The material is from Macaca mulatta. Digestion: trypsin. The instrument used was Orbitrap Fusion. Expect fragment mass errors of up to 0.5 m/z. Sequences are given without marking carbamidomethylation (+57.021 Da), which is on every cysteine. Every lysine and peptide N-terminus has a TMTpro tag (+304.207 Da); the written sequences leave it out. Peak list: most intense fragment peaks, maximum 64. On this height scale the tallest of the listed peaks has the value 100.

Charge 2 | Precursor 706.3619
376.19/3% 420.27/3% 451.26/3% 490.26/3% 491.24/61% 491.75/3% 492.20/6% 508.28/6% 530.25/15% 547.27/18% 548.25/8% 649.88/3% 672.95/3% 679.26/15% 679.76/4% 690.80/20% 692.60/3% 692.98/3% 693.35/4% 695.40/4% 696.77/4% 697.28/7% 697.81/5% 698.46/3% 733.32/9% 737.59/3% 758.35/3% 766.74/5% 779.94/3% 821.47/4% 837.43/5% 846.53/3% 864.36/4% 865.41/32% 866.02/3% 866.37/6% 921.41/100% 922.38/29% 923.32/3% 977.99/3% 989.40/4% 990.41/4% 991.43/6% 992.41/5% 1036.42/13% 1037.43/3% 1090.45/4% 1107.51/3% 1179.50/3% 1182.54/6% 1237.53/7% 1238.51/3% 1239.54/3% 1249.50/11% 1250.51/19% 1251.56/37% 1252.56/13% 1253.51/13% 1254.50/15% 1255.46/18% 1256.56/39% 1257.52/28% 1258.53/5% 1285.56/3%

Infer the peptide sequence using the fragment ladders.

The precursor sits at m/z 706.3619 with charge 2+, so the neutral mass is 1410.709 Da.

Series: y; read from: C-terminus; start: water plus a proton (19.018):
y? 547.27: +528.25 = an open gap
y? 733.32: +186.05 = W
y? 864.36: +131.04 = M
y? 921.41: +57.05 = G
y? 1036.42: +115.01 = D
From the last y ion up to MH+: 375.30 = A with the terminal +304.21

b ladder as read from the N-terminus, with a proton (1.007) as the base:
b1 376.19: +375.18 = A with the terminal +304.21
b2 491.24: +115.05 = D
b3 548.25: +57.01 = G
b4 679.26: +131.01 = M
b5 865.41: +186.15 = W
b7 1090.45: +225.04 = a gap, perhaps P + Q
b8 1237.53: +147.08 = F
MH+ less water exceeds the last b ion by 156.18, corresponding to R

Reading, N- to C-terminus: ADGMW(225.04 Da)FR (unresolved stretches are given as masses).

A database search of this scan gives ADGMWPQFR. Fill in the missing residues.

225.04: PQ, 225.111 by calculation
Peptide mass: 1410.704 Da (calculated).

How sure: 99%
Peaks accounted for:
  376.19 b(1)
  491.24 b(2)
  530.25 b(3)-H2O or y(4)-NH3
  547.27 y(4)
  548.25 b(3)
  679.26 b(4)
  697.28 precursor-H2O 2+
  733.32 y(5)
  837.43 a(5)
  864.36 y(6)
  865.41 b(5)
  921.41 y(7)
  922.38 y(7) isotope
  1036.42 y(8)
  1037.43 y(8) isotope
  1090.45 b(7)
  1237.53 b(8)
  1238.51 b(8) isotope